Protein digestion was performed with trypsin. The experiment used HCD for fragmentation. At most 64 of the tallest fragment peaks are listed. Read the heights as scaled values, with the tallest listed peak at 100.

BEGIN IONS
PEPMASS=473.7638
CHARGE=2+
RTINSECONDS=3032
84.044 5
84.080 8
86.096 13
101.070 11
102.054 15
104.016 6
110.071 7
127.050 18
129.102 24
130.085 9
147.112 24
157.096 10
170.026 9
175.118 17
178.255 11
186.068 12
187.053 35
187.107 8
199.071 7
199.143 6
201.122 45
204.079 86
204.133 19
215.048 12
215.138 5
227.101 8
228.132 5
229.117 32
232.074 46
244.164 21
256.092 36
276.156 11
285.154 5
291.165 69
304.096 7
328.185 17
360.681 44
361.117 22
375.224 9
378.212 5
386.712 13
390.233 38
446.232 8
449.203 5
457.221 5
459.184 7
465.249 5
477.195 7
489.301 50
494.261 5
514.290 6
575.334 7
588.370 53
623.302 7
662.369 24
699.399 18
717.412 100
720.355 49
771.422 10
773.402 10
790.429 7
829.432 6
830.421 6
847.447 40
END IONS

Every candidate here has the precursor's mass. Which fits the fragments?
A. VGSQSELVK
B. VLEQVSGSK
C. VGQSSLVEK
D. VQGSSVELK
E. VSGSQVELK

C = VGQSSLVEK.

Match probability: 99%
Assigned peaks:
  147.112 y1
  276.156 y2
  375.224 y3
  575.334 y5
  662.369 y6
  790.429 y7
  847.447 y8
  157.096 b2
  285.154 b3
  130.085 y1-NH3
  773.402 y7-NH3
  386.712 y7-H2O²⁺
  829.432 y8-H2O
  830.421 y8-NH3
  129.102 a2
  465.249 precursor-NH3²⁺
  84.044 imm. E-H2O
  84.080 imm. K-NH3
  86.096 imm. L/I
  101.070 imm. Q
  102.054 imm. E